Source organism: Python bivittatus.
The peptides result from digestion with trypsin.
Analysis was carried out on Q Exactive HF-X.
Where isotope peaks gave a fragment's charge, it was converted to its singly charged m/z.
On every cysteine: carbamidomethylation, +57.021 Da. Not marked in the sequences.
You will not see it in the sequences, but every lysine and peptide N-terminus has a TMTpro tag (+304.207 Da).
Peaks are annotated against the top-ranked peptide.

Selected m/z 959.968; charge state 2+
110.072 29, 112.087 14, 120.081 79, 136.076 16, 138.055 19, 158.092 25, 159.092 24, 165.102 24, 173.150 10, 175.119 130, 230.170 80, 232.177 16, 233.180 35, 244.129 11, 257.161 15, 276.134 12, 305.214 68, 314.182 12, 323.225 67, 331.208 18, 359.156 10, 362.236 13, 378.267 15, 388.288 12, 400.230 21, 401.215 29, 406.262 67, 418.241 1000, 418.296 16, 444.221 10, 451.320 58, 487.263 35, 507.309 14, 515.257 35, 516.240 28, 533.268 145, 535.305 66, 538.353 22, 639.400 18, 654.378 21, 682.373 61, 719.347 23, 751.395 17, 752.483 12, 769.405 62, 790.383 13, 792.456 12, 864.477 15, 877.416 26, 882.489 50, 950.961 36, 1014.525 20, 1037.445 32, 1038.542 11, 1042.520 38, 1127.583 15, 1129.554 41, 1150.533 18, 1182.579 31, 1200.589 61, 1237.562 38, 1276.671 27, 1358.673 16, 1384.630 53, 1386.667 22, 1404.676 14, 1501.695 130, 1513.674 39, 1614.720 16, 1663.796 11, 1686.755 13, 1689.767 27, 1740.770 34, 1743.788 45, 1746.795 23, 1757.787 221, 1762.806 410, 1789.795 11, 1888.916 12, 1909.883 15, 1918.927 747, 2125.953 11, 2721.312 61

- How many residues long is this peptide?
  14 residues.

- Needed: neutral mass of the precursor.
  Taking the proton mass 1.00728 off the m/z and then multiplying by 2 gives 1917.921 Da.

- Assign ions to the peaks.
  y1 +R 175.119, y3 +GV 331.208, y4 +S 418.241, y5 +N(+0.98) 533.268, y6 +W 719.347, y7 +A 790.383, y8 +S 877.416, y9 +C 1037.445, y10 +L 1150.533, y11 +S 1237.562, y12 +F 1384.630, y13 +E 1513.674, b1 +T 406.262, b2 +E 535.305, b3 +F 682.373, b4 +S 769.405, b5 +L 882.489, b6 +C 1042.520, b7 +S 1129.554, b8 +A 1200.589, b9 +W 1386.667, b10 +N(+0.98) 1501.695, y1-17 158.092, y2-17 257.161, y3-17 314.182, y4-18 400.230, y4-17 401.215, y5-18 515.257, y5-17 516.240, b4-18 751.395, b5-18 864.477, b8-18 1182.579, a1 378.267, a2 507.309, a3 654.378, a6 1014.525, a9 1358.673, parent-18^2+ 950.961, parent 1918.927, int. SGV 244.129, int. N(+0.98)SGV 359.156, imm. R-17 112.087, imm. F 120.081, imm. W 159.092, cleaved tag 305.214

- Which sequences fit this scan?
  TEFSLCSAWN(+0.98)SGVR
Match confidence: 0.99

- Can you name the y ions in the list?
  y1, y3, y4, y5, y6, y7, y8, y9, y10, y11, y12 and y13.

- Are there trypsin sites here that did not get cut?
  None were missed.

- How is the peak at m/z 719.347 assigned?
  It is y6 at m/z 719.347: the last 6 residues (WNSGVR), charge 1+.